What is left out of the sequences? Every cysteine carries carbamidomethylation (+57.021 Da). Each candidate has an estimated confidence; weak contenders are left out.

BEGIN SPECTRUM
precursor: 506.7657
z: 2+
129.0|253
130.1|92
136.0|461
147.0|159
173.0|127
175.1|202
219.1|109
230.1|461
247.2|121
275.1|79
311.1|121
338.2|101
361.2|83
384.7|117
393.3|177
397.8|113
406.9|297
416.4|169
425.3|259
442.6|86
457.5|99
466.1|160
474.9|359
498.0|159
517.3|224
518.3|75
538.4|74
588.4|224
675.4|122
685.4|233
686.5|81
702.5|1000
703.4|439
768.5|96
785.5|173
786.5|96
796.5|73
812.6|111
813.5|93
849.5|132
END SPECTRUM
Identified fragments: 702.5 -> y6 | 703.4 -> y6 isotope | 425.3 -> b3 or y7^2 | 685.4 -> y6-17 | 517.3 -> y4 | 588.4 -> y5 | 175.1 -> y1 | 416.4 -> y3 | 498.0 -> precursor-18^2 | 849.5 -> y7 | 311.1 -> b2 | 686.5 -> y6-17 isotope | 518.3 -> y4 isotope
Assignment: YM(+15.99)NATLKR, very strong
Modified residues: oxidation on M2
Elemental formula: C43H73N13O13S
Bond coverage: 6 of 7
Order not fixed by the main ion series: L6-K7

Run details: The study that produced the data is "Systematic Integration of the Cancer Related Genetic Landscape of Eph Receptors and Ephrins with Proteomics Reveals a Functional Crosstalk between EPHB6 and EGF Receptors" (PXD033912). The sample analysed here came from Homo sapiens. Experimental condition: strain: HEK293 Flp-In T-REx; material: cells; extract: streptavidin pulldown (BioID). Analysis was carried out on Orbitrap Fusion. Fragment m/z values are accurate only to about 0.5.